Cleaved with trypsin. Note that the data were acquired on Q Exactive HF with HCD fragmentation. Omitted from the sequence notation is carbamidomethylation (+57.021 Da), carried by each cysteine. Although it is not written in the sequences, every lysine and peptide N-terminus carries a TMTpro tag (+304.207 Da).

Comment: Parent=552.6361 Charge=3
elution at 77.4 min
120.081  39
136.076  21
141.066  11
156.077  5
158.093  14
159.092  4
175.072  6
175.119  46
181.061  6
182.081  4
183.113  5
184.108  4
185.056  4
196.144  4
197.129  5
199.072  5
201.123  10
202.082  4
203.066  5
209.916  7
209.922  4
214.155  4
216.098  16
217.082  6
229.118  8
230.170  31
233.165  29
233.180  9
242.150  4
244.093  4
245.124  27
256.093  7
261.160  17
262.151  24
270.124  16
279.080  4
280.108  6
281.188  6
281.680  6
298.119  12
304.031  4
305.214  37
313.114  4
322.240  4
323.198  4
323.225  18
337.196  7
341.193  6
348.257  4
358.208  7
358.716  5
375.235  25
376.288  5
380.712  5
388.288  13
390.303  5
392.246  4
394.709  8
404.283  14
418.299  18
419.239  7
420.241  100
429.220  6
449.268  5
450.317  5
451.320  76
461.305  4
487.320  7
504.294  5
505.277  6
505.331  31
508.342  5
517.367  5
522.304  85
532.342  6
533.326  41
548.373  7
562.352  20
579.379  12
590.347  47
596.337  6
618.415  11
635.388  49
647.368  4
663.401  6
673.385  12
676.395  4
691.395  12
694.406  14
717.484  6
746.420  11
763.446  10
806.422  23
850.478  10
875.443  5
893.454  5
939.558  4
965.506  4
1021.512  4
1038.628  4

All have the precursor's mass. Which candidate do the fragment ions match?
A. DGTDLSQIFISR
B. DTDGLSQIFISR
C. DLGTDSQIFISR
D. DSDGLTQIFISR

Answer C: DLGTDSQIFISR.

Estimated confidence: 99%
Annotated peaks: imm F (120.081), y1-NH3 (158.093), int. DS-CO (175.072), y1 (175.119), int. IS-H2O (183.113), int. DS-H2O (185.056), int. TD-H2O (199.072), int. IS (201.123), int. DS (203.066), int. QI-CO (214.155), int. SQ (216.098), int. TD (217.082), int. IF-CO (233.165), int. QI (242.150), y2-NH3 (245.124), int. IF (261.160), y2 (262.151), cleaved tag (305.214), y3-NH3 (358.208), y3 (375.235), a1 (392.246), b1 (420.241), y4-H2O (504.294), y4-NH3 (505.277), a2 (505.331), y4 (522.304), b2 (533.326), a3 (562.352), b3 (590.347), y5 (635.388), a4 (663.401), b4-H2O (673.385), b4 (691.395), y6-NH3 (746.420), y6 (763.446), b5 (806.422), y7 (850.478), b6-H2O (875.443), b6 (893.454), y8 (965.506), b7 (1021.512)